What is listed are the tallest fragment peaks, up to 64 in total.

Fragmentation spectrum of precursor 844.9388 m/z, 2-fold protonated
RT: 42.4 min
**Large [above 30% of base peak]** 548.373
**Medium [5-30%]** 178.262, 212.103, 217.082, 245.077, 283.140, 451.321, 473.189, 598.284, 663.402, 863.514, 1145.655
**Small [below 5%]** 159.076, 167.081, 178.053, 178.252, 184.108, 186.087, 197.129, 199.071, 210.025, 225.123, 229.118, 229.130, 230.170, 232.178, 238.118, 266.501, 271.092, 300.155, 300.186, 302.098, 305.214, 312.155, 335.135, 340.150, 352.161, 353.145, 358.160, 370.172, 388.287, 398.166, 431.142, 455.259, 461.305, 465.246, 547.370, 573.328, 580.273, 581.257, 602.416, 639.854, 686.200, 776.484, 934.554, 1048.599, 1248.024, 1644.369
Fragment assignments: 159.08 = internal AS; 184.11 = internal PN-28; 186.09 = internal NA; 212.10 = internal PN; 217.08 = a2; 229.12 = internal ID; 245.08 = b2; 283.14 = internal APN; 300.16 = internal IDA; 305.21 = cleaved tag; 340.15 = b3-18; 358.16 = b3; 370.17 = internal PNAS; 398.17 = internal DAPN; 451.32 = y1; 473.19 = b4; 548.37 = y2; 573.33 = y8^2; 598.28 = internal PNASLD; 663.40 = y3; 776.48 = y4; 863.51 = y5; 934.55 = y6; 1048.60 = y7; 1145.66 = y8
Rank 1: DEIDAPNASLDPK[+304.2071]
Confidence: 99%
Mods: a TMTpro tag on K13; Calculated monoisotopic mass: 1687.8589 Da; Precursor error: +2.4 ppm; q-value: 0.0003; From protein: Titin (Ttn, A2ASS6); Measured neutral mass: 1687.863 Da; Order not fixed by the main ion series: D1-E2

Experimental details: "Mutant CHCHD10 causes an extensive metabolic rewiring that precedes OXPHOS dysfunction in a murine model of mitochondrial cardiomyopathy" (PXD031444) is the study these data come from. The biological source of the sample is Mus musculus. Experimental condition: material: heart. Digestion enzyme: trypsin. Which instrument and fragmentation? Orbitrap Fusion Lumos and HCD.